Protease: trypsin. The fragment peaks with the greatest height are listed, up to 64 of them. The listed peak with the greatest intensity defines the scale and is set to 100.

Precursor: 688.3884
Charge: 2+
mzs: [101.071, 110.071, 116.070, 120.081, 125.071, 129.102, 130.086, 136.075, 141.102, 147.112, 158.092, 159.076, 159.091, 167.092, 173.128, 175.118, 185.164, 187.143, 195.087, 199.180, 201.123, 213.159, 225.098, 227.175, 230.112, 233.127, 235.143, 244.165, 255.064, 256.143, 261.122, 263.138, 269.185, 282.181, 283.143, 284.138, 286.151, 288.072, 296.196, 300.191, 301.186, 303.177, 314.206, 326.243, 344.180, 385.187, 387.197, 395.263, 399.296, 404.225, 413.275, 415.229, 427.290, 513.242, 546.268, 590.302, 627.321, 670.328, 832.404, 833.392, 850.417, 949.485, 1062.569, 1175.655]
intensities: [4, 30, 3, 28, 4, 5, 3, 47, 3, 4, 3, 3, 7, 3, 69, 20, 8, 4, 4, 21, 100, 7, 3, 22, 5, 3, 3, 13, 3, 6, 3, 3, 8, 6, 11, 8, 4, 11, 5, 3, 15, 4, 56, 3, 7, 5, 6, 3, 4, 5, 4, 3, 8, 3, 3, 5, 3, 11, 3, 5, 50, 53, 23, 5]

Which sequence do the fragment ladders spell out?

The precursor appears at m/z 688.3884 with charge 2+; its neutral mass is 1374.762 Da.

y ions, from the C-terminus, starting at water plus a proton (19.018):
y1 175.118: +156.100 = R
y2 303.177: +128.059 = Q
y3 404.225: +101.048 = T
y4 590.302: +186.077 = W
y6 850.417: +260.115 = maybe L/I + M(+15.99), or P + Y; order not shown
y7 949.485: +99.068 = V
y8 1062.569: +113.084 = L/I
y9 1175.655: +113.086 = L/I
How far from the last y ion to MH+? 200.11 = maybe L/I + S, or T + V; order not shown

b ions read from the N-terminal end; the starting point is a proton (1.007):
b2 201.123: +200.116 = maybe L/I + S, or T + V; order not shown
b3 314.206: +113.083 = L/I
b4 427.290: +113.084 = L/I

Combined: {200.116}LLV{260.115}WTQR. These steps give only the mass of each gap. Leu and Ile weigh the same, so both are written L.

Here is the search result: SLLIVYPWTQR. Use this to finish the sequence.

200.116 = SL (calculated 200.116)
260.115 = YP (calculated 260.116)
Peptide mass: 1374.766 Da (calculated).

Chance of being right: 0.99
Fragment annotation:
mz,ion
101.071,Q immonium
136.075,Y immonium
158.092,y1-NH3
159.091,W immonium
173.128,a2
175.118,y1
185.164,int IV-CO
199.180,int LL-CO
201.123,b2
213.159,int IV
227.175,int LL
230.112,int TQ
233.127,int YP-CO
235.143,int VY-CO
256.143,int PW-CO
261.122,int YP
263.138,int VY
284.138,int PW
286.151,y2-NH3
296.196,b3-H2O
303.177,y2
314.206,b3
326.243,int LIV
344.180,y5++
385.187,int PWT
387.197,y3-NH3
399.296,a4
404.225,y3
427.290,b4
513.242,int PWTQ
546.268,int VYPW
590.302,y4
670.328,y5-NH3
832.404,y6-H2O
833.392,y6-NH3
850.417,y6
949.485,y7
1062.569,y8
1175.655,y9